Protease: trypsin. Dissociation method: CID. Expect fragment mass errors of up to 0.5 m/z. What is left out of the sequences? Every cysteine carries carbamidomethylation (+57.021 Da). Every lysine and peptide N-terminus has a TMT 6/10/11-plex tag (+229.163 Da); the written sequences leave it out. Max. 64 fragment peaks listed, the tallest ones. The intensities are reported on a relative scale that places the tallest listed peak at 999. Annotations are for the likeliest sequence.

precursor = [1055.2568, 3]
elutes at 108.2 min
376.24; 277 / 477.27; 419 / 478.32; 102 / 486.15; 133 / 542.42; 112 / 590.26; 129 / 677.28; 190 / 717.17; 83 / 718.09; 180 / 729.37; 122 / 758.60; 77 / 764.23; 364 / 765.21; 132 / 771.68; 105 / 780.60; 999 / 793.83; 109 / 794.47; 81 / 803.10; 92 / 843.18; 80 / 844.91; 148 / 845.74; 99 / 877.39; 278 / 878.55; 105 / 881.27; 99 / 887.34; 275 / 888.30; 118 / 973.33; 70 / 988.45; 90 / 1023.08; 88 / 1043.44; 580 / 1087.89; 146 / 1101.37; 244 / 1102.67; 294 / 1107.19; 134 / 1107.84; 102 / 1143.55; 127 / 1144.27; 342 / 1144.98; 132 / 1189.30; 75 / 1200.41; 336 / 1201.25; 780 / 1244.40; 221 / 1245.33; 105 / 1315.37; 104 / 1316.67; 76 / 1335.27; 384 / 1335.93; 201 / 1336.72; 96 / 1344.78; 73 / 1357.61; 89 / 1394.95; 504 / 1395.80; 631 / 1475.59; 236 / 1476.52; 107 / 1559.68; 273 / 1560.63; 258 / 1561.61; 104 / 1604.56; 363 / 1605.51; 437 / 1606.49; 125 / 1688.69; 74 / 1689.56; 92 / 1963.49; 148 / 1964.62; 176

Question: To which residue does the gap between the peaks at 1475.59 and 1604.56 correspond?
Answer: The spacing comes out at 128.97. That corresponds to glutamate (E), residue mass 129.04.

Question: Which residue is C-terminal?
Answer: The residue is lysine (K).

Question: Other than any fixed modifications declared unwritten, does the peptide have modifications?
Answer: No reportable modification.

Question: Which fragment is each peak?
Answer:
y1 +K	376.24
y2 +T	477.27
y3 +L	590.26
y4 +S	677.28
y5 +S	764.23
y6 +I	877.39
y12	1559.68
y12++	780.60
y13 +E	1688.69
y13++	844.91
y24++	1357.61
b5	717.17
b7 +GI	887.34
b9 +TI	1101.37
b13	1475.59
b14 +E	1604.56
b14++	803.10
b20++	1144.27
b22++ +IS	1244.40
b25++ +SLT	1394.95
y17-H2O++	1023.08
b13-H2O++	729.37
b14-H2O++	793.83
b24-H2O++	1335.27
b8 or y16++	988.45
y9 or b21++	1200.41
y2 isotope	478.32
y5 isotope	765.21
y6 isotope	878.55
b7 isotope	888.30
b13 isotope	1476.52
y12 isotope	1560.63
b14 isotope	1605.51
y13 isotope	1689.56

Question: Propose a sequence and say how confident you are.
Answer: {"YGGPLGITISGTEEPFDPIIISSLTK": "almost certain"}

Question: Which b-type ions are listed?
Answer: b5, b7, b9, b13, b14, b20, b22 and b25.

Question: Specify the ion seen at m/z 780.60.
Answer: mz=780.60; ion=y12++; description=the last 12 residues (PFDPIIISSLTK), charge 2+

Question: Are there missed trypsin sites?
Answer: Count: 0.